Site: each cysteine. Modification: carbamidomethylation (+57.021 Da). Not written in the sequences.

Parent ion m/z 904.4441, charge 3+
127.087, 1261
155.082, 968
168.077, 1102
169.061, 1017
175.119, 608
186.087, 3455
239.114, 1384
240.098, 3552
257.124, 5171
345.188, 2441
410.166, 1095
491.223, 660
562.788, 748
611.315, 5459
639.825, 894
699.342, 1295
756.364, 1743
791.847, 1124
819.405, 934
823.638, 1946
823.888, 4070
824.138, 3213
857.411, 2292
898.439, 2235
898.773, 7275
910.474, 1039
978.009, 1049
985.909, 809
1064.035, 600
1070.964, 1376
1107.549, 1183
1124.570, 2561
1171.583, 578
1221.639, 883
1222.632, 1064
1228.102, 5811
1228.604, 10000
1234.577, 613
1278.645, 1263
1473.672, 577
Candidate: QGAP[+15.9949]GASGDRGPP[+15.9949]GPVGPPGLTGPAGEP[+15.9949]GR (very weak, 35%)
Precursor neutral mass: 2710.310 Da
Explained peaks:
127.087, 1261 GP-CO internal
155.082, 968 GP internal
168.077, 1102 b2-H2O
169.061, 1017 b2-NH3
175.119, 608 y1
186.087, 3455 b2
239.114, 1384 b3-H2O
240.098, 3552 b3-NH3
257.124, 5171 b3
345.188, 2441 y3
410.166, 1095 b5-NH3
491.223, 660 n/a
562.788, 748 y12(2+)
611.315, 5459 y13(2+)
639.825, 894 y14(2+)
699.342, 1295 y7
756.364, 1743 y8
791.847, 1124 n/a
819.405, 934 n/a
823.638, 1946 n/a
823.888, 4070 n/a
824.138, 3213 n/a
857.411, 2292 y9
898.439, 2235 parent-H2O(3+)
898.773, 7275 parent-NH3(3+)
910.474, 1039 n/a
978.009, 1049 y21(2+)
985.909, 809 n/a
1064.035, 600 y23(2+)
1070.964, 1376 n/a
1107.549, 1183 y24(2+)
1124.570, 2561 y12
1171.583, 578 y26(2+)
1221.639, 883 n/a
1222.632, 1064 n/a
1228.102, 5811 y27(2+)
1228.604, 10000 y27(2+) 13C
1234.577, 613 n/a
1278.645, 1263 y14
1473.672, 577 b17-NH3

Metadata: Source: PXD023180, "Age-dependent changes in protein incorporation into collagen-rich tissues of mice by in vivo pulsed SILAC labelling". Taxonomy: Mus musculus. Male mice were fed a heavy-lysine SILAC diet for 3-week pulses at different ages (weaning to 7 weeks, with or without a 3-week light chase; 12–15 weeks; 42–45 weeks). The study measured new protein incorporation into cartilage, bone, skin and plasma to follow proteome turnover during skeletal growth and ageing. Recorded for this sample: treatment: pulsed SILAC heavy lysine diet. Digestion was done with trypsin. Ion dissociation was performed by HCD.